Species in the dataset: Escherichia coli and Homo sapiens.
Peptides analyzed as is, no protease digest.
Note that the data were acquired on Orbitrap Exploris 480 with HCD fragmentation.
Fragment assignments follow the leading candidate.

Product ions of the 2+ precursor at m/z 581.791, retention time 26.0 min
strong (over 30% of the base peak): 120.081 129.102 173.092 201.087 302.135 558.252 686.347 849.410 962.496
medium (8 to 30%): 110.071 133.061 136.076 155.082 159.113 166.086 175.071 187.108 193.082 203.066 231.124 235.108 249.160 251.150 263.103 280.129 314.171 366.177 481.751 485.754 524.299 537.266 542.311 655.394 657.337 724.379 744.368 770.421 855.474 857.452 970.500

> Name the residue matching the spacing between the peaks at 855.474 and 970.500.
gap=115.026; residue=aspartate (D); residue mass=115.027

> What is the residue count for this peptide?
10 residues.

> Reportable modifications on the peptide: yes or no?
No modification to report.

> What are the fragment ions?
y2: 193.082
y5: 558.252
y6: 686.347
y7: 849.410
y8: 962.496
y8++: 481.751
b2: 201.087
b3: 314.171
b7: 855.474
b8: 970.500
b8++: 485.754
y2-H2O: 175.071
y9-H2O++: 537.266
b6-H2O: 724.379
a2: 173.092
internal-DS: 203.066
internal-HL: 251.150
internal-HLD: 366.177
internal-LYKH: 542.311
immonium H: 110.071
immonium Y: 136.076

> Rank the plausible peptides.
AELYKHLDSS
Estimated confidence: 0.99
Not ruled out: -